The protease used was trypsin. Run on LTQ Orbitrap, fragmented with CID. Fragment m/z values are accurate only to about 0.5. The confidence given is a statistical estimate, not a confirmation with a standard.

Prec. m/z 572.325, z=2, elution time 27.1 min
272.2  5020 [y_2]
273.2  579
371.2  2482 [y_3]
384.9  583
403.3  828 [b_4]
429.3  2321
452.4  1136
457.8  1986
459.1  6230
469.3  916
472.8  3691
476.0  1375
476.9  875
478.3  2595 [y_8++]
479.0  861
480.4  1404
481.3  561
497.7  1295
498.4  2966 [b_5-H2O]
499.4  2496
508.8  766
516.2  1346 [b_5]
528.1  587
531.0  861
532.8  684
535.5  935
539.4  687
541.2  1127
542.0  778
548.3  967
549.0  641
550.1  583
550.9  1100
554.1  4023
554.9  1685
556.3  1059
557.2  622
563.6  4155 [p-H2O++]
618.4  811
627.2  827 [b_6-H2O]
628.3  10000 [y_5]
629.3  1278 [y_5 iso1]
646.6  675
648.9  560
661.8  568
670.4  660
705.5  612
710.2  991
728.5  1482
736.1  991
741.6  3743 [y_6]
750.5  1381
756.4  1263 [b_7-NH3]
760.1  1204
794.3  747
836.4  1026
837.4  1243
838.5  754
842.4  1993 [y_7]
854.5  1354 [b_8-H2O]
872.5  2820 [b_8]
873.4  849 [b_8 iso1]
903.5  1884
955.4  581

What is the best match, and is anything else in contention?
STLTIEQVPR
How sure: almost certain

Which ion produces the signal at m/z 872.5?
Peak m/z 872.5 -> b_8: the first 8 residues (STLTIEQV), charge 1+.

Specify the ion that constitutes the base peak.
m/z 628.3 is y_5: the last 5 residues (EQVPR), charge 1+.